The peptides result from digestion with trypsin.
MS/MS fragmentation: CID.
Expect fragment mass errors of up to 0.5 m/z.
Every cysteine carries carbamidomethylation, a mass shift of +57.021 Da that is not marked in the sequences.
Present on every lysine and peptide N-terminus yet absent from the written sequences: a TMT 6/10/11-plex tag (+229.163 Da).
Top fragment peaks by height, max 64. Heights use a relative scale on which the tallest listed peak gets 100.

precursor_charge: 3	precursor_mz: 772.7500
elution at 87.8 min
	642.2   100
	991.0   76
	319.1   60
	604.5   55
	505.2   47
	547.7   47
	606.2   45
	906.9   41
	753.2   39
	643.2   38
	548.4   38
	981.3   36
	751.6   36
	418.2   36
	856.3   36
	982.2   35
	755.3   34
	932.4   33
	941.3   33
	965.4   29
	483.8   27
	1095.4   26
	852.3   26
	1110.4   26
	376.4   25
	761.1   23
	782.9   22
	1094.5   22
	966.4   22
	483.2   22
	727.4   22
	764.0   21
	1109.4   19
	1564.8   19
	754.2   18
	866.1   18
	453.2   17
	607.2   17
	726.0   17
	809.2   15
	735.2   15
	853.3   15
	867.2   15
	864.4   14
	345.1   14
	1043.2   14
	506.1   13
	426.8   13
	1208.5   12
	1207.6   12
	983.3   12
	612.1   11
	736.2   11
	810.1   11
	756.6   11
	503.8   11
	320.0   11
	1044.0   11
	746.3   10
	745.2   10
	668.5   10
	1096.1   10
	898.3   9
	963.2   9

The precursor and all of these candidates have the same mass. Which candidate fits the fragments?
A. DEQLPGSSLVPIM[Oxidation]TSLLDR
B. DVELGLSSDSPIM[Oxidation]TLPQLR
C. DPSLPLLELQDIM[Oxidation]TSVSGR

C

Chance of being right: 99%
Annotated peaks: y3 at 319.1, b1 at 345.1, y4 at 418.2, y5 at 505.2, y5 M+1 at 506.1, b8^2 at 547.7, b9^2 at 604.5, y6 at 606.2, y6 M+1 at 607.2, y11^2 at 612.1, b4 at 642.2, b4 M+1 at 643.2, b10^2 at 668.5, b11^2 at 726.0, y7-H2O at 735.2, y7 at 753.2, y7 M+1 at 754.2, b12^2 at 782.9, b6 at 852.3, b6 M+1 at 853.3, b13^2 at 856.3, b14^2 at 906.9, b7 at 965.4, b7 M+1 at 966.4, y9 at 981.3, b17^2 at 1043.2, b8 at 1094.5, y10 at 1109.4, b9 at 1207.6